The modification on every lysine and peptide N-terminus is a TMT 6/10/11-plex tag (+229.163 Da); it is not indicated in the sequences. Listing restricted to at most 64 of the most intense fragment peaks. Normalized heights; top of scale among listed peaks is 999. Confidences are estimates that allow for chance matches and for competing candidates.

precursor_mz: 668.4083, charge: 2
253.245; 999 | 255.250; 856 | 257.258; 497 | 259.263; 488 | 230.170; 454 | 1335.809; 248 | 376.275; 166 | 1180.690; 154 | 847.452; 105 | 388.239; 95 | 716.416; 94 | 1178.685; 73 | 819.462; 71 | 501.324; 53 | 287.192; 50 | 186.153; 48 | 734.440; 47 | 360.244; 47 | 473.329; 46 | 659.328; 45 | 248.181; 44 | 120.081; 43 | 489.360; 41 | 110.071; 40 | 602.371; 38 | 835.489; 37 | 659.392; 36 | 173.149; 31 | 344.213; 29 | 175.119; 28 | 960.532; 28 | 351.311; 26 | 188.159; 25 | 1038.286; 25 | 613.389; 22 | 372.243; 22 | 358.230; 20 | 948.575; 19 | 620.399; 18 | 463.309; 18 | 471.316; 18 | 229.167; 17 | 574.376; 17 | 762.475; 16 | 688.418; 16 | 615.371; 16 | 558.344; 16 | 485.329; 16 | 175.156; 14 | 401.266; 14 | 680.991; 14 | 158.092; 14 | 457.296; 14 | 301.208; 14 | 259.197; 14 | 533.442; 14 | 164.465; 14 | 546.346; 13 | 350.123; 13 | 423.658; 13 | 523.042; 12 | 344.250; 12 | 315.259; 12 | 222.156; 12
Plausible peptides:
  GTLTGGMIK - 0.99
Elemental formula: C53[13C]8H108N12[15N]2O16S | Bonds covered: 8 of 8 | Precursor neutral mass: 1334.802 Da | Order not fixed by the main ion series: none
Explained peaks: 230.170 -> intact tag, 259.197 -> a1, 287.192 -> b1, 360.244 -> a2, 376.275 -> y1, 388.239 -> b2, 473.329 -> a3, 489.360 -> y2, 501.324 -> b3, 574.376 -> a4, 602.371 -> b4, 620.399 -> y3, 659.392 -> b5, 688.418 -> a6, 716.416 -> b6, 734.440 -> y5, 819.462 -> a7, 835.489 -> y6, 847.452 -> b7, 948.575 -> y7, 960.532 -> b8, 1335.809 -> prec

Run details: The sample was taken from Lathyrus oleraceus subsp. oleraceus. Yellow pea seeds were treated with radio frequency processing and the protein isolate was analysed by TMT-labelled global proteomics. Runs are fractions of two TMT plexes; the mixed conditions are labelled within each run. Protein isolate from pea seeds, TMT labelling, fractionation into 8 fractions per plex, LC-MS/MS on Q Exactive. Sample details: material: seed protein isolate. Protein cleavage by trypsin. Note that the instrument was Q Exactive.